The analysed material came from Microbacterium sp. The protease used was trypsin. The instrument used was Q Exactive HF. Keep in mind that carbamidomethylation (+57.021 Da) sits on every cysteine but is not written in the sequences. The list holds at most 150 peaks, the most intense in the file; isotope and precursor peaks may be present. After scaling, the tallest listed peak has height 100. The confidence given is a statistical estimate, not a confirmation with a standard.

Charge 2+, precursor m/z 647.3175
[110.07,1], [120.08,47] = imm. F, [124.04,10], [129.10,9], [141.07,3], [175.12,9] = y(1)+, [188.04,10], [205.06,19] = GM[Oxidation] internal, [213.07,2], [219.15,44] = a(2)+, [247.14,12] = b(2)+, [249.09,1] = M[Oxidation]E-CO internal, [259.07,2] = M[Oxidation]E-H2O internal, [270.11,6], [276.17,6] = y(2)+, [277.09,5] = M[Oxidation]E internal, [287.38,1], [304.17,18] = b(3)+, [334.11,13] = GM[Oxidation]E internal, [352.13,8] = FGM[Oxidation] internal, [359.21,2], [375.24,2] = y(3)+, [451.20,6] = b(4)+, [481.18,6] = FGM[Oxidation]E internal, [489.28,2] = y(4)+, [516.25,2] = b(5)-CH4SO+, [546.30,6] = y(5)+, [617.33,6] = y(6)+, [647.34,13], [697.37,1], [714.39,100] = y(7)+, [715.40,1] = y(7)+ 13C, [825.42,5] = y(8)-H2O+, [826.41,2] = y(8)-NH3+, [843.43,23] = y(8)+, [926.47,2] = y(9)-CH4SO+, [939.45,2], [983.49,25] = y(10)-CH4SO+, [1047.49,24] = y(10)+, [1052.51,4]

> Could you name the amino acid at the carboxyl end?
The residue is arginine (R).

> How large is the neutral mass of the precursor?
(m/z − 1.00728) × 2 = 1292.620 Da.

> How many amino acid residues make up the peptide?
It contains 12 residues.

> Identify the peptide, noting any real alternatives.
VFGM[Oxidation]EPAGNVTR
Match confidence: firm

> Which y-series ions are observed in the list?
y1, y2, y3, y4, y5, y6, y7, y8 and y10.

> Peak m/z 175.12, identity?
m/z 175.12 represents y(1)+, namely the last residue (R), charge 1+.

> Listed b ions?
b2, b3 and b4.